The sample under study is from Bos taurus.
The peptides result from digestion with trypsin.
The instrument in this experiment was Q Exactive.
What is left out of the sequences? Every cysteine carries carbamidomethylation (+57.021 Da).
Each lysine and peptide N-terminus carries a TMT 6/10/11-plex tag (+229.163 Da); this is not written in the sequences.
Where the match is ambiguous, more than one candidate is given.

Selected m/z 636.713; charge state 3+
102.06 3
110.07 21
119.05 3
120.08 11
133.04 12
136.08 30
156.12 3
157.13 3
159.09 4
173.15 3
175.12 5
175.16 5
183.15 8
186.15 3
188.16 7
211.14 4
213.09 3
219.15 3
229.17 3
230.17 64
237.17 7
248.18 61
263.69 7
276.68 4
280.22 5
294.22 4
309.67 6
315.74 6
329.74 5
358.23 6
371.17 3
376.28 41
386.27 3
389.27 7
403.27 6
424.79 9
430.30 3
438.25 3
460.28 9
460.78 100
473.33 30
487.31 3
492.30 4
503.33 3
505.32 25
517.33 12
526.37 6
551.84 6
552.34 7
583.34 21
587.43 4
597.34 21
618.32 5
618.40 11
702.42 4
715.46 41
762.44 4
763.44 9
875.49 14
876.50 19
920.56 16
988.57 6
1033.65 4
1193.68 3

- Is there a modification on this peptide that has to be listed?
  No reportable modification.

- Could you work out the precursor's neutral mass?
  1907.117 Da, calculated as (m/z − 1.00728) × 3.

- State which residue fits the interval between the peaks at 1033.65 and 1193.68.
  The residue matching the gap of 160.03 is cysteine (C) with carbamidomethylation, residue mass 160.03.

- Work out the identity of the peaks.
  y1+ at 376.28 | y2+ at 505.32 | y3+ at 618.40 | y4+ at 715.46 | y4++ at 358.23 | y5+ at 875.49 | y5++ at 438.25 | y6+ at 988.57 | b1+ at 587.43 | b1++ at 294.22 | b2++ at 329.74 | b3++ at 403.27 | b4+ at 920.56 | b4++ at 460.78 | b5+ at 1033.65 | b5++ at 517.33 | b6+ at 1193.68 | b6++ at 597.34 | y2-H2O+ at 487.31 | int. PL-CO at 183.15 | int. PL at 211.14 | int. ICP at 371.17 | immonium E at 102.06 | immonium F at 120.08 | immonium C(cam) at 133.04 | cleaved tag at 230.17

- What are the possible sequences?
  KAFDICPLEK
Confidence in the match: 0.99

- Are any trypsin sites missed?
  The enzyme failed to cut after K1, giving a count of 1.

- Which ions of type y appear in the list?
  y1, y2, y3, y4, y5 and y6.